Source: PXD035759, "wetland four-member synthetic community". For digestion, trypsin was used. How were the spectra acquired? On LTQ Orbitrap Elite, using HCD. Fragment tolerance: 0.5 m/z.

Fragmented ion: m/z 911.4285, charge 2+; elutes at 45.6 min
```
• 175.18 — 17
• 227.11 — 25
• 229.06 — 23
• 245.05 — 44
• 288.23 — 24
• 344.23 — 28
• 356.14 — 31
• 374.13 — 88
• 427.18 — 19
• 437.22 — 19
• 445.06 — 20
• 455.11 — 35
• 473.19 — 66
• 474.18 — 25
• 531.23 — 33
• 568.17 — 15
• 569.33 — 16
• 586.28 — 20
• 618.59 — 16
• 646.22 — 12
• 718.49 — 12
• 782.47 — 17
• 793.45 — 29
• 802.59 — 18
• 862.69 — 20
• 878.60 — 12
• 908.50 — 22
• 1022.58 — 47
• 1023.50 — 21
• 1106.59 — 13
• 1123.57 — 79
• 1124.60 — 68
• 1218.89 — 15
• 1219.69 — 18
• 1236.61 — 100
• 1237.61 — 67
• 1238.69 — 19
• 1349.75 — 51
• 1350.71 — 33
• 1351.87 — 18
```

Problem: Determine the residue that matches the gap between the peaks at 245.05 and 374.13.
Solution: gap=129.08; residue=glutamate (E); residue mass=129.04

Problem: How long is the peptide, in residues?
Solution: It contains 15 residues.

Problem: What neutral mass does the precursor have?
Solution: The expression (m/z − 1.00728) × 2 evaluates to 1820.842 Da.

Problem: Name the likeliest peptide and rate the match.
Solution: EDEVILTNDFDNELR
Estimated probability: 99%

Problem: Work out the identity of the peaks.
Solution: 175.18 [y1] | 288.23 [y2] | 531.23 [y4] | 646.22 [y5] | 793.45 [y6] | 908.50 [y7] | 1022.58 [y8] | 1123.57 [y9] | 1236.61 [y10] | 1349.75 [y11] | 245.05 [b2] | 374.13 [b3] | 473.19 [b4] | 586.28 [b5] | 1106.59 [y9-NH3] | 227.11 [b2-H2O] | 356.14 [b3-H2O] | 568.17 [b5-H2O] | 782.47 [b7-H2O] | 455.11 [b4-H2O or y7²⁺] | 474.18 [b4 iso1] | 1023.50 [y8 iso1] | 1124.60 [y9 iso1] | 1237.61 [y10 iso1] | 1350.71 [y11 iso1]

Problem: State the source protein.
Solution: DNA-directed RNA polymerase subunit beta (rpoB, B8I5N2, Ruminiclostridium cellulolyticum), residues 1184 to 1198.

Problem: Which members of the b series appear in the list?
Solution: b2, b3, b4 and b5.

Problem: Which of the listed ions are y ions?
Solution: y1, y2, y4, y5, y6, y7, y8, y9, y10 and y11.

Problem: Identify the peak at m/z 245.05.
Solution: m/z 245.05 corresponds to b2, i.e. the first 2 residues (ED), charge 1+.